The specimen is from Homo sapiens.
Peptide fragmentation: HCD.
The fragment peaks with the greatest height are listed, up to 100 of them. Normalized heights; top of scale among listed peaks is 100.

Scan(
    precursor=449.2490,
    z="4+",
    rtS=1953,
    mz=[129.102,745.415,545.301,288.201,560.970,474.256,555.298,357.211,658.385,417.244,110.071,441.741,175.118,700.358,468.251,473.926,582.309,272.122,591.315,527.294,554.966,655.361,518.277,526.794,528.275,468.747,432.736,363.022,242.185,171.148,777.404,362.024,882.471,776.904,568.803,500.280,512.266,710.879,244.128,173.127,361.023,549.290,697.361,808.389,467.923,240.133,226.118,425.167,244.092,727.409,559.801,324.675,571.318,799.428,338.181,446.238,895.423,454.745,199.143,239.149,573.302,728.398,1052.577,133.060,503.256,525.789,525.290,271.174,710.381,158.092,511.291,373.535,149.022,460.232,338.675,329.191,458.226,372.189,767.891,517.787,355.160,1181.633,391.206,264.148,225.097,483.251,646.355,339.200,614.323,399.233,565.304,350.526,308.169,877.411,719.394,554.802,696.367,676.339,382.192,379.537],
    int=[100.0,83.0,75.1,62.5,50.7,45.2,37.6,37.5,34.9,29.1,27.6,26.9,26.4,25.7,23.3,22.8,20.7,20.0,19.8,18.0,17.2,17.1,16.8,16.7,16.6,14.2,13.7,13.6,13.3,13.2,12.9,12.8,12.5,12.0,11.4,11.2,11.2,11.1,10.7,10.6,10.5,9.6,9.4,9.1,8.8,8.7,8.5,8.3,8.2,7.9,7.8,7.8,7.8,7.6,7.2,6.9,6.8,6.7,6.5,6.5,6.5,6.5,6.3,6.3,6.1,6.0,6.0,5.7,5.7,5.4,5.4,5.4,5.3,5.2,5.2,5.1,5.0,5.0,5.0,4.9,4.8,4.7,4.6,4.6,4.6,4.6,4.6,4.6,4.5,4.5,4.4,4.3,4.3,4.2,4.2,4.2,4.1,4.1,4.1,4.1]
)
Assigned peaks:
y6	745.415
y4	545.301
y2	288.201
y14+++	560.970
b3	357.211
y5	658.385
y3	417.244
imm. H	110.071
y7++	441.741
y1	175.118
y10-H2O++	582.309
y10++	591.315
y4-H2O	527.294
y11++	655.361
y13+++	518.277
y9++	526.794
y4-NH3	528.275
y7-H2O++	432.736
b2	242.185
y13++ isotope	777.404
y7	882.471
y13++	776.904
b10++	568.803
int. KDQK	500.280
y12-NH3++	710.879
int. KD	244.128
int. DQ	244.092
y6-H2O	727.409
b10-H2O++	559.801
b7	799.428
int. LHS	338.181
y9	1052.577
b9++ isotope	525.789
b9++	525.290
y2-NH3	271.174
y12-H2O++	710.381
y1-NH3	158.092
int. KDQ	372.189
y13-H2O++	767.891
y9-H2O++	517.787
y4-H2O++	264.148
int. HS	225.097
y11-H2O++	646.355
b3-H2O	339.200
y3-H2O	399.233
b9+++	350.526
int. GLH	308.169
y12++	719.394
b10+++	379.537
Possible peptides:
1. IKDQKEGLHSLQEIR [0.99]
Mods: none | Molecular formula: C77H132N24O25 | Calculated monoisotopic mass: 1792.9795 Da | Precursor error: -7.0 ppm | Cleavages seen: 14 of 14 | Measured neutral mass: 1792.967 Da | Stretches of unproven order: none